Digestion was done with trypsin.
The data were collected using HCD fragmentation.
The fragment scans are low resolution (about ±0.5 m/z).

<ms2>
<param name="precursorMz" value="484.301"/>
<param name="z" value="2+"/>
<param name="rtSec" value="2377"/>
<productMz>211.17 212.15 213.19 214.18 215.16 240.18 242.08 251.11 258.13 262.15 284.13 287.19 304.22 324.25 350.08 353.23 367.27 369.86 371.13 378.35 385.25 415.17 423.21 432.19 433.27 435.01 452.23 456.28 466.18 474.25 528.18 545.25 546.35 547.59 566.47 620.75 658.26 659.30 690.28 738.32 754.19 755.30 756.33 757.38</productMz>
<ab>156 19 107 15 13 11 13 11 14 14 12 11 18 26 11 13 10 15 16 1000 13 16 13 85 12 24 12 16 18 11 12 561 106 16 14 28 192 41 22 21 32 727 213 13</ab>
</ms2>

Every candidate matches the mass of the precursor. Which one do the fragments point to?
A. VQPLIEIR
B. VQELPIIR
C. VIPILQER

C
For the b and y ions, the match counts are 2 for A, 2 for B and 9 for C.

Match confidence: 99%
Annotation: 213.19 = b2+ | 378.35 = y6++ | 432.19 = y3+ | 433.27 = y3+ iso1 | 435.01 = y7++ | 545.25 = y4+ | 546.35 = y4+ iso1 | 658.26 = y5+ | 659.30 = y5+ iso1 | 738.32 = y6-NH3+ | 755.30 = y6+ | 756.33 = y6+ iso1